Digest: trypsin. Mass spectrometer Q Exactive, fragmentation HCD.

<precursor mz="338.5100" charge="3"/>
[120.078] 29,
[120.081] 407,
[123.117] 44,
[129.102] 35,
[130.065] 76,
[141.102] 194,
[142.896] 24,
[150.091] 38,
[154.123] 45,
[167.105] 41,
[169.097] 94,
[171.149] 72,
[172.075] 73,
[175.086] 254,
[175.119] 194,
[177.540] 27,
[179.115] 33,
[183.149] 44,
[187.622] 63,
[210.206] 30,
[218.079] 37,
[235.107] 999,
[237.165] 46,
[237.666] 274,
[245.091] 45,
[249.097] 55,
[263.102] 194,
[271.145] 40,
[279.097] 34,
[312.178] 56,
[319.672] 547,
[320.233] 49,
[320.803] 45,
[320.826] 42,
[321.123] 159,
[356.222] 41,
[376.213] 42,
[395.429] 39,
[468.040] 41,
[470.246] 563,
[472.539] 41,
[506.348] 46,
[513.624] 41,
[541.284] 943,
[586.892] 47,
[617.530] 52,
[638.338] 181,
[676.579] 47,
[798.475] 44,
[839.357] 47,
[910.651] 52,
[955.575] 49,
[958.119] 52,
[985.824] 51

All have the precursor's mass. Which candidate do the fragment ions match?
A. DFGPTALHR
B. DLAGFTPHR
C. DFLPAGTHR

Select C (DFLPAGTHR). Matched b and y ions per candidate: 4 for A, 2 for B and 9 for C.

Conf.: firm, 99%
Marked peaks:
  235.107 a2
  541.284 y5
  470.246 y4
  319.672 y6++
  120.081 immonium F
  263.102 b2
  141.102 int PA-CO
  175.119 y1
  638.338 y6
  169.097 int PA
  312.178 y2
  245.091 b2-H2O
  376.213 y7++
  271.145 y5++